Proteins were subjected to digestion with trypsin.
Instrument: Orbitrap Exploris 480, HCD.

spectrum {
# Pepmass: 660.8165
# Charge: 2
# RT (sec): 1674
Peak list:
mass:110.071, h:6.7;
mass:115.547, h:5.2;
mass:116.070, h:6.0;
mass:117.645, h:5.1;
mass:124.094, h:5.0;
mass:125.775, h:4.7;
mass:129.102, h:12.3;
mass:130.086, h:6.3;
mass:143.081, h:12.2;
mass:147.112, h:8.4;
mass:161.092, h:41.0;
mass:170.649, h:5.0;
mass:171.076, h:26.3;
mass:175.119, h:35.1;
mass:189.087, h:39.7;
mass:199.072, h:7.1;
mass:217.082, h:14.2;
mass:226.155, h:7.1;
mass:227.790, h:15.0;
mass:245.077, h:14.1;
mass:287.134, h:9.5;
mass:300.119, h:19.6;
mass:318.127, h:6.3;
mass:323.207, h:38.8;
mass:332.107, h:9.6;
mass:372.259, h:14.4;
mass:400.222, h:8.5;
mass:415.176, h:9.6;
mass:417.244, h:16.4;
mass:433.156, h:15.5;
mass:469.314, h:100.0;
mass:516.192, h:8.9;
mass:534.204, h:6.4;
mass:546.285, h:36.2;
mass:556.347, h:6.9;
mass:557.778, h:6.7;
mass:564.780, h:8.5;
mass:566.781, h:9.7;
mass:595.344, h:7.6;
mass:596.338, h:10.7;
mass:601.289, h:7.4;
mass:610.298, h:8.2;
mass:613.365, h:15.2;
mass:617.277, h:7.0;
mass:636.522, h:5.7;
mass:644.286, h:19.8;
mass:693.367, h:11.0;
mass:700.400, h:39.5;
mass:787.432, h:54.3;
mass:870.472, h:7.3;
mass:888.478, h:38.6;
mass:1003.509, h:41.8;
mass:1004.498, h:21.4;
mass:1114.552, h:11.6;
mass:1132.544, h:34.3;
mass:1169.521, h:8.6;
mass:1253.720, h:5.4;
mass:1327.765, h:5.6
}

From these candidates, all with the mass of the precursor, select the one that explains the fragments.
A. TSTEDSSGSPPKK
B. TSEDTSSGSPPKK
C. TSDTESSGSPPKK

B, sequence TSEDTSSGSPPKK.

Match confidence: 0.99
Peak labels: 469.314 (y4), 787.432 (y8), 1003.509 (y10), 161.092 (a2), 189.087 (b2), 700.400 (y7), 323.207 (int. PPK), 888.478 (y9), 1132.544 (y11), 171.076 (b2-18), 300.119 (b3-18), 433.156 (b4), 613.365 (y6), 372.259 (y3), 217.082 (int. SE), 245.077 (int. ED), 129.102 (y1-18), 1114.552 (y11-18), 596.338 (y6-17), 566.781 (y11^2), 332.107 (int. SED), 516.192 (b5-18), 147.112 (y1), 610.298 (y12^2), 601.289 (y12-18^2), 870.472 (y9-18), 199.072 (int. SE-18), 226.155 (int. PK), 556.347 (y5), 557.778 (y11-18^2), 534.204 (b5), 130.086 (y1-17), 318.127 (b3)